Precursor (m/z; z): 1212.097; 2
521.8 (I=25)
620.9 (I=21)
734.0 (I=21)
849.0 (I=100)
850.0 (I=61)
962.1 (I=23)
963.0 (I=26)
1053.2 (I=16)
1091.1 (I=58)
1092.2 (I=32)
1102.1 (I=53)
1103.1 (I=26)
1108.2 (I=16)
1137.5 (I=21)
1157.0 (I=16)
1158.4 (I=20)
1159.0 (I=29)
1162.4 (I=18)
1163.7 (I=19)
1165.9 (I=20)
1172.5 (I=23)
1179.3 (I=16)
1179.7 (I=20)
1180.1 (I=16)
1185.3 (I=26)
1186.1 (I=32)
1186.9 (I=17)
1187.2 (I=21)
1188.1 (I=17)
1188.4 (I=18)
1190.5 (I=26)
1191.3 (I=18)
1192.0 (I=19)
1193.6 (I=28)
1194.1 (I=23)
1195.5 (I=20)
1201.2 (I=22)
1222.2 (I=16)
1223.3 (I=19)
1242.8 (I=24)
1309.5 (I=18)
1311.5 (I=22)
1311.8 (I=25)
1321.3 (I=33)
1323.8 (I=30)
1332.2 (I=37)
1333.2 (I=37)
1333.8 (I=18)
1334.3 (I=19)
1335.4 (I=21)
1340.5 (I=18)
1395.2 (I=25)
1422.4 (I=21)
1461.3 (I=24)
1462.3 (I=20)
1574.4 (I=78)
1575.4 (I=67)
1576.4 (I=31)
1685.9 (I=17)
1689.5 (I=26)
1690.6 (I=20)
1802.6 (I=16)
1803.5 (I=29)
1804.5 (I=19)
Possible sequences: {"[+229.1629]-EYVLDLEMVTMNSLMSYR": "99%"}
Modifications: a TMT 6/10/11-plex tag on the N-terminus; Calculated mass: 2422.1785 Da; Matched intensity: 49%; Bond coverage: 9 of 17; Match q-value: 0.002; From protein: EGF-containing fibulin-like extracellular matrix protein 2 (EFEMP2, O95967); Position in protein: 410-427; Taxon: Homo sapiens; Measured neutral mass: 2422.179 Da; Order not shown by the fragments: E1-Y2, M11-R18
Peak assignments:
521.8 (I=25) [b(2)+]
620.9 (I=21) [b(3)+]
734.0 (I=21) [b(4)+]
849.0 (I=100) [b(5)+]
850.0 (I=61) [b(5)+ 13C]
962.1 (I=23) [b(6)+]
963.0 (I=26) [?]
1053.2 (I=16) [?]
1091.1 (I=58) [b(7)+]
1092.2 (I=32) [b(7)+ 13C]
1102.1 (I=53) [y(9)+]
1103.1 (I=26) [y(9)+ 13C]
1108.2 (I=16) [?]
1137.5 (I=21) [?]
1157.0 (I=16) [?]
1158.4 (I=20) [?]
1159.0 (I=29) [?]
1162.4 (I=18) [?]
1163.7 (I=19) [?]
1165.9 (I=20) [?]
1172.5 (I=23) [?]
1179.3 (I=16) [?]
1179.7 (I=20) [?]
1180.1 (I=16) [?]
1185.3 (I=26) [?]
1186.1 (I=32) [?]
1186.9 (I=17) [?]
1187.2 (I=21) [?]
1188.1 (I=17) [?]
1188.4 (I=18) [?]
1190.5 (I=26) [?]
1191.3 (I=18) [?]
1192.0 (I=19) [?]
1193.6 (I=28) [?]
1194.1 (I=23) [?]
1195.5 (I=20) [?]
1201.2 (I=22) [y(10)+]
1222.2 (I=16) [b(8)+]
1223.3 (I=19) [?]
1242.8 (I=24) [?]
1309.5 (I=18) [?]
1311.5 (I=22) [?]
1311.8 (I=25) [?]
1321.3 (I=33) [b(9)+]
1323.8 (I=30) [?]
1332.2 (I=37) [y(11)+]
1333.2 (I=37) [y(11)+ 13C]
1333.8 (I=18) [?]
1334.3 (I=19) [?]
1335.4 (I=21) [?]
1340.5 (I=18) [?]
1395.2 (I=25) [?]
1422.4 (I=21) [b(10)+]
1461.3 (I=24) [y(12)+]
1462.3 (I=20) [y(12)+ 13C]
1574.4 (I=78) [y(13)+]
1575.4 (I=67) [y(13)+ 13C]
1576.4 (I=31) [?]
1685.9 (I=17) [?]
1689.5 (I=26) [y(14)+]
1690.6 (I=20) [y(14)+ 13C]
1802.6 (I=16) [y(15)+]
1803.5 (I=29) [?]
1804.5 (I=19) [?]

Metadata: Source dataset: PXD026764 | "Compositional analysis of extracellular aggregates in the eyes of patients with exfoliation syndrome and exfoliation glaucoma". Taxon: Homo sapiens. Sample conditions: material: lens capsule; fraction: 29% acetonitrile elution step. Digestion of the proteins employed trypsin. Note that the data were acquired on Orbitrap Fusion with CID fragmentation. Fragments were measured at unit resolution, so match them within 0.5 m/z.